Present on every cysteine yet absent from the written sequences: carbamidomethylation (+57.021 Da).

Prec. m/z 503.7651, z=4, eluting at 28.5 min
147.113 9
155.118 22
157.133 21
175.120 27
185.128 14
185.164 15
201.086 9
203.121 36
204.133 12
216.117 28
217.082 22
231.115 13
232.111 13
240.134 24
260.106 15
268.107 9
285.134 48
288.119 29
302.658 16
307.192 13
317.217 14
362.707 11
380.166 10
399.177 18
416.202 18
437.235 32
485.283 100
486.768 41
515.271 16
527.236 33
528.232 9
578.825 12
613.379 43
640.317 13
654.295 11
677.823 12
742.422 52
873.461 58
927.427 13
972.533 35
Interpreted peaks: y1 +R (175.120); y4 +PNV (485.283); y5 +K (613.379); y5++ (307.192); y6 +E (742.422); y7 +M (873.461); y7++ (437.235); y8 +V (972.533); y8++ (486.768); y10++ +AI (578.825); b2 +FH (285.134); b3 +N (399.177); b4 +Q (527.236); b5 +L (640.317); b8 +SEA (927.427); y6-H2O++ (362.707); AI-CO internal (157.133); AI internal (185.128); EA internal (201.086); VM-CO internal (203.121); SE internal (217.082); VM internal (231.115); SEA internal (288.119); HNQ internal (380.166)
Peptide matches:
1. FHNQLSEAIVMEKPNVR: 0.99
Mods: none
Elemental formula: C88H142N26O26S
Precursor mass error: +0.2 ppm
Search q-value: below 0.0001
Source protein: vesicle-fusing ATPase (EmuJ_000486200, A0A068XZF4)
Location: 109-125
Neutral mass: 2011.031 Da
Order taken from the database: F1-H2, S6-E7, P14-V16

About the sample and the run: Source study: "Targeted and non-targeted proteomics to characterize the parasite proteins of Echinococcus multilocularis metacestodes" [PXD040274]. The analysed material came from Echinococcus multilocularis. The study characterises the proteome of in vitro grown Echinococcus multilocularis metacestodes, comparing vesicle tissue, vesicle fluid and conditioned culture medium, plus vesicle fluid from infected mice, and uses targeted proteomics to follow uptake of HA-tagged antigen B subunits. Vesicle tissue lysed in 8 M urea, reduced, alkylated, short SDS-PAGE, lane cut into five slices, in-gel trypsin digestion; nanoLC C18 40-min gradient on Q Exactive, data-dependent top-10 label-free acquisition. The sample: material: metacestode vesicle tissue; method: nanoLC C18, Q Exactive, data-dependent label-free. Cleaved with trypsin. Ions fragmented via HCD.